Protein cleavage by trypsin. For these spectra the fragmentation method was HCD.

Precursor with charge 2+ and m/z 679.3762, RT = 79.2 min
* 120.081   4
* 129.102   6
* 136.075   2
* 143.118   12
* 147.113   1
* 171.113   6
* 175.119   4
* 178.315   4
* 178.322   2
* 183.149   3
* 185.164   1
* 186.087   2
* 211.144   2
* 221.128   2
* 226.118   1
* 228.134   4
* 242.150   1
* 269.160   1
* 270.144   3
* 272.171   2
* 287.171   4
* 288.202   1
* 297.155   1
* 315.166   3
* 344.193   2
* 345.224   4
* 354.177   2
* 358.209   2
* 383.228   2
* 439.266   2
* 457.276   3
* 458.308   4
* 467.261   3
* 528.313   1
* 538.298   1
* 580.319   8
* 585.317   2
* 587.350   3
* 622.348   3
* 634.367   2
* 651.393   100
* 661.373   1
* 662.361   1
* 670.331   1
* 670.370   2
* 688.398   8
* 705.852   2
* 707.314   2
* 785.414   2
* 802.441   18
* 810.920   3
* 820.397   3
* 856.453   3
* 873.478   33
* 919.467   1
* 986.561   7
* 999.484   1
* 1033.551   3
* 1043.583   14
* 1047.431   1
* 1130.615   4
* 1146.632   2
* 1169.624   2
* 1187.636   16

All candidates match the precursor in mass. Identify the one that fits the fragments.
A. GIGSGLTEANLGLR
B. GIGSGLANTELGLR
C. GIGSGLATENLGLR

The peptide is GIGSGLANTELGLR (B).

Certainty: very high, 99%
Identified fragments: {"143.118": "a2", "171.113": "b2", "175.119": "y1", "186.087": "internal AN", "228.134": "b3", "242.150": "internal GLA", "287.171": "a4", "288.202": "y2", "297.155": "b4-H2O", "315.166": "b4", "345.224": "y3", "354.177": "b5-H2O", "458.308": "y4", "467.261": "b6-H2O", "538.298": "b7-H2O", "585.317": "y12-H2O^2+", "587.350": "y5", "670.370": "prec-H2O^2+", "688.398": "y6", "785.414": "y7-NH3", "802.441": "y7", "856.453": "y8-NH3", "873.478": "y8", "986.561": "y9", "1043.583": "y10", "1130.615": "y11", "1169.624": "y12-H2O", "1187.636": "y12"}